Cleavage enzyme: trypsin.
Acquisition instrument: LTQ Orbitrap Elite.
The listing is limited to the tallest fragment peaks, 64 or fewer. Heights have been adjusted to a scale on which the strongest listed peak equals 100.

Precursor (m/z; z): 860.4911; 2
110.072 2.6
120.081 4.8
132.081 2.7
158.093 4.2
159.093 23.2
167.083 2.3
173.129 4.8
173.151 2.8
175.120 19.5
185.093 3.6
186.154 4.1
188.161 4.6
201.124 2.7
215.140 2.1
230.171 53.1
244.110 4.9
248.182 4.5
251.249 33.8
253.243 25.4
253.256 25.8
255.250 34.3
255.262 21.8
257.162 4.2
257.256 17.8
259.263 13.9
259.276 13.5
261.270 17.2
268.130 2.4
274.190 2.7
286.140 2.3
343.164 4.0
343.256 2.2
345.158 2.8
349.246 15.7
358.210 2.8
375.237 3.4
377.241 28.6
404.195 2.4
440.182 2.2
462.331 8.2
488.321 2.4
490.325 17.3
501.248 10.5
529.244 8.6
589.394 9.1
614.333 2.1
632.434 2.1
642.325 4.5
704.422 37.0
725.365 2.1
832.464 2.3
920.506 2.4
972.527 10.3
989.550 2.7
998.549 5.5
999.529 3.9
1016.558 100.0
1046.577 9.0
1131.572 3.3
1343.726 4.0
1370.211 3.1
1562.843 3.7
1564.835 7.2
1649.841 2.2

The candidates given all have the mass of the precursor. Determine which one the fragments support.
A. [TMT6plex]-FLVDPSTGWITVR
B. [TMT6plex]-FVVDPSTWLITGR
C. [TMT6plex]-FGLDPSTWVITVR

Candidate A.

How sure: high, 99%
Fragment annotation:
y1: 175.12
y2: 274.19
y3: 375.24
y4: 488.32
y7: 832.46
y9: 1016.56
b1: 377.24
b2: 490.33
b3: 589.39
b4: 704.42
b7: 989.55
b8: 1046.58
y1-NH3: 158.09
y2-NH3: 257.16
y3-NH3: 358.21
y9-H2O: 998.55
y9-NH3: 999.53
a1: 349.25
a2: 462.33
internal-PS-H2O: 167.08
internal-TV-CO: 173.13
internal-PS: 185.09
internal-TV: 201.12
internal-IT: 215.14
internal-GW: 244.11
internal-PST-H2O: 268.13
internal-PST: 286.14
internal-PSTG: 343.16
internal-TGW: 345.16
internal-PSTGW: 529.24
internal-PSTGWI: 642.33
Imm-F: 120.08
Imm-W: 159.09
cleaved tag: 230.17